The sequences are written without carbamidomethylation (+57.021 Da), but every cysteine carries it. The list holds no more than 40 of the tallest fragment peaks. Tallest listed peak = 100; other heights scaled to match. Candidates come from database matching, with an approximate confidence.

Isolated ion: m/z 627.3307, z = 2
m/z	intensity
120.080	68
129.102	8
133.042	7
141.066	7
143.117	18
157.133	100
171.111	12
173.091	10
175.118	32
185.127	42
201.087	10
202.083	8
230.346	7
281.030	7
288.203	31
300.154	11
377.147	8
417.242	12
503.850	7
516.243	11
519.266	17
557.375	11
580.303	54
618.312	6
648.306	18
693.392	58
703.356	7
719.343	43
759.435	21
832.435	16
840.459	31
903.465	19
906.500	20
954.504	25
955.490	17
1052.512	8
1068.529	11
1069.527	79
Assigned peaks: immonium F (120.080), a2 (157.133), y1 (175.118), b2 (185.127), y2 (288.203), b3 (300.154), y3 (417.242), y4 (580.303), parent-H2O(2+) (618.312), y5 (693.392), y6 (840.459), y7 (954.504), y8-NH3 (1052.512), y8 (1069.527)
Peptide matches:
- ALDNFLYEIR | 0.99
Modifications: none
Precursor error: +1.3 ppm
Backbone bonds with an ion: 8 of 9
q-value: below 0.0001
Taxon: Caenorhabditis elegans
Precursor neutral mass: 1252.647 Da

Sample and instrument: Derived from Caenorhabditis elegans. Conditions of this sample: material: embryos; treatment: heat stress (26 °C); extract: GFP-Trap immunoprecipitation. Cleaved with trypsin. Fragmentation by HCD; spectra measured on Orbitrap Exploris 480.